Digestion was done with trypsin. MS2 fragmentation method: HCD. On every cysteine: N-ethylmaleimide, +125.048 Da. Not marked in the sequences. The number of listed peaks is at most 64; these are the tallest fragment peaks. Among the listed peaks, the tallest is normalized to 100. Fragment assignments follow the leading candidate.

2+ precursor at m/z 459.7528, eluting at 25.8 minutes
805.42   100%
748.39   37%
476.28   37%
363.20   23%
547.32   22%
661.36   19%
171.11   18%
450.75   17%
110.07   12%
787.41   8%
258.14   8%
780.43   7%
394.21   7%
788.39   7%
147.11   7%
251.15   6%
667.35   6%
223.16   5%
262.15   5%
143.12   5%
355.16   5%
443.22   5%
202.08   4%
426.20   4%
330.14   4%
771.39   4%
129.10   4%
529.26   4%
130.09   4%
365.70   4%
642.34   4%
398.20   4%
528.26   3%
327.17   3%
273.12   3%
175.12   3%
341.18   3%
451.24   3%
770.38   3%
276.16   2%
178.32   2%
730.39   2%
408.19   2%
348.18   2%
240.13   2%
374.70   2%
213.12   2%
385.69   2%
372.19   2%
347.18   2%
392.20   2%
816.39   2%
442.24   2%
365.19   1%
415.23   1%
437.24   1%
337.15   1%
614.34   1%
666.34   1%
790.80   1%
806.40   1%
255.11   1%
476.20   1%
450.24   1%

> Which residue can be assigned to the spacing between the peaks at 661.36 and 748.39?
The match is serine (S): gap 87.03, residue mass 87.03.

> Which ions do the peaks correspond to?
175.12: y1 +R, 262.15: y2 +S, 363.20: y3 +T, 476.28: y4 +L, 547.32: y5 +A, 661.36: y6 +N, 748.39: y7 +S, 374.70: y7++, 805.42: y8 +G, 171.11: b2 +IG, 258.14: b3 +S, 372.19: b4 +N, 443.22: b5 +A, 730.39: y7-H2O, 365.70: y7-H2O++, 787.41: y8-H2O, 788.39: y8-NH3, 394.21: y8-H2O++, 240.13: b3-H2O, 355.16: b4-NH3, 426.20: b5-NH3, 143.12: a2, 415.23: a5, 450.75: prec-H2O++, 451.24: prec-NH3++, 202.08: SN internal, 255.11: SNA-H2O internal, 273.12: SNA internal, 330.14: GSNA internal

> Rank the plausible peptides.
IGSNALTSR (99%)
Probable second peptide in the scan: HLNYLEK (2+), giving 147.11: y1, 251.15: b2, 276.16: y2, 365.19: b3, 528.26: b4, 666.34: y5, 770.38: b6